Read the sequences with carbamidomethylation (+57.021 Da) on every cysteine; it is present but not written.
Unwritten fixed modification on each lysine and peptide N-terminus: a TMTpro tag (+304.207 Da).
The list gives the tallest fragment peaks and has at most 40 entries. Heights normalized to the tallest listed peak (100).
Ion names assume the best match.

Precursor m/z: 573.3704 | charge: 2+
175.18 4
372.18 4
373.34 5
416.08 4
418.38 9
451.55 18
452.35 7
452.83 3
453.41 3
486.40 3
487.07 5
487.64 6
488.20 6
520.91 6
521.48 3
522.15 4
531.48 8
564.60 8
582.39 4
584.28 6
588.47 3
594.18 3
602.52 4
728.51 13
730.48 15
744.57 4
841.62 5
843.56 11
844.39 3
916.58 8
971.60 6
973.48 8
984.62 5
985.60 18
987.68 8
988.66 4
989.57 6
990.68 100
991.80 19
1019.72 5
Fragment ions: [(175.18, "y1"), (418.38, "b1"), (531.48, "b2"), (602.52, "b3"), (728.51, "y6"), (730.48, "b4"), (843.56, "b5"), (844.39, "b5 isotope"), (971.60, "b6")]
First choice: LLAQIQR (prob. 99%)
PTMs: only the fixed ones
Molecular formula: C45[13C]7H93N13[15N]2O13
Mass error: +0.8 ppm
Share of listed intensity explained: 20%
Cleavages seen: 6 of 6

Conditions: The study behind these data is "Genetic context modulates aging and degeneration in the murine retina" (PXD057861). Sampled organism(s): Mus musculus. Sample conditions: material: retina; mixed conditions: nine mouse strains at 4, 12 and 18 months, both sexes, plus pooled carrier channel. Protease used: trypsin. Acquisition details: instrument Orbitrap Eclipse, fragmentation CID. Expect fragment mass errors of up to 0.5 m/z.